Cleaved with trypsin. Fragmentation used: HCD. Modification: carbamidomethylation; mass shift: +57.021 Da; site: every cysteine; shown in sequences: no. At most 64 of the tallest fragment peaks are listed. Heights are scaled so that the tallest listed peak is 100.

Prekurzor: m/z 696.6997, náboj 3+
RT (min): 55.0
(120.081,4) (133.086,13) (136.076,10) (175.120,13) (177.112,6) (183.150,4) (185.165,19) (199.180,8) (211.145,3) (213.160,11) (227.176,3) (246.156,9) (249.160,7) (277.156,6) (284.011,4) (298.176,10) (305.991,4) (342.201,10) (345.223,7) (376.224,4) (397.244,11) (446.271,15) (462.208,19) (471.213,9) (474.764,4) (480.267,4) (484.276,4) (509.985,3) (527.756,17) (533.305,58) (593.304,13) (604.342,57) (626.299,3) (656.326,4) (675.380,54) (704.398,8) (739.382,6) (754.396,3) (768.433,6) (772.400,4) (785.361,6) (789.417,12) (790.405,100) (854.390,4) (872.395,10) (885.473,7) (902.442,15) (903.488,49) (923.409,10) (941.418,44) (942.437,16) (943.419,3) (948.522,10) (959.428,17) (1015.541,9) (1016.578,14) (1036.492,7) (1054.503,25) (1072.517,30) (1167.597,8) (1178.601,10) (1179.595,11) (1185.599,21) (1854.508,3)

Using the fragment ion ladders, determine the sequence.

From precursor m/z 696.6997 and charge 3+, the neutral mass comes to 2087.077 Da.

y ions in order from the C-terminus, measured from water plus a proton (19.018):
y1 175.120: +156.102 = R
y2 246.156: +71.036 = A
y3 345.223: +99.067 = V
y4 446.271: +101.048 = T
y5 533.305: +87.034 = S
y6 604.342: +71.037 = A
y7 675.380: +71.038 = A
y8 790.405: +115.025 = perhaps D
y9 903.488: +113.083 = L/I
y10 1016.578: +113.090 = L/I
From: last y ion; to: whole peptide (MH+); difference: 1071.51 = an unresolved gap

b ions, from the N-terminus, starting at a proton (1.007):
b(n) 298.176: +297.169 = an unresolved gap
b(n) 397.244: +99.068 = V
b(n) 484.276: +87.032 = S
b(n) 656.326: +172.050 = a gap, perhaps D + G
b(n) 785.361: +129.035 = E
b(n) 872.395: +87.034 = S
b(n) 959.428: +87.033 = S
b(n) 1072.517: +113.089 = L/I
b(n) 1185.599: +113.082 = L/I

Result: <297.169>VS<172.050>ESSLLL<115.025>AASTVAR, incomplete where a mass is shown. Mass does not tell L from I, so L stands for either.

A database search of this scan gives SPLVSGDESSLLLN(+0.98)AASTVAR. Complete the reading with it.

SPL accounts for the 297.169 gap (calc. 297.169).
GD accounts for the 172.050 gap (calc. 172.048).
N(+0.98) accounts for the 115.025 gap (calc. 115.027).
Whole peptide: calculated 2087.075 Da, measured 2087.077.

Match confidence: 99%
Labelled peaks: [(175.120, "y1+"), (246.156, "y2+"), (345.223, "y3+"), (446.271, "y4+"), (533.305, "y5+"), (604.342, "y6+"), (675.380, "y7+"), (790.405, "y8+"), (903.488, "y9+"), (1016.578, "y10+"), (298.176, "b3+"), (397.244, "b4+"), (484.276, "b5+"), (656.326, "b7+"), (785.361, "b8+"), (872.395, "b9+"), (959.428, "b10+"), (1072.517, "b11+"), (1185.599, "b12+"), (772.400, "y8-H2O+"), (885.473, "y9-H2O+"), (854.390, "b9-H2O+"), (941.418, "b10-H2O+"), (1054.503, "b11-H2O+"), (1167.597, "b12-H2O+"), (183.150, "internal-PL-CO"), (185.165, "internal-LV-CO"), (199.180, "internal-LL-CO"), (211.145, "internal-PL"), (213.160, "internal-LV"), (227.176, "internal-LL"), (342.201, "internal-LLN(+0.98)")]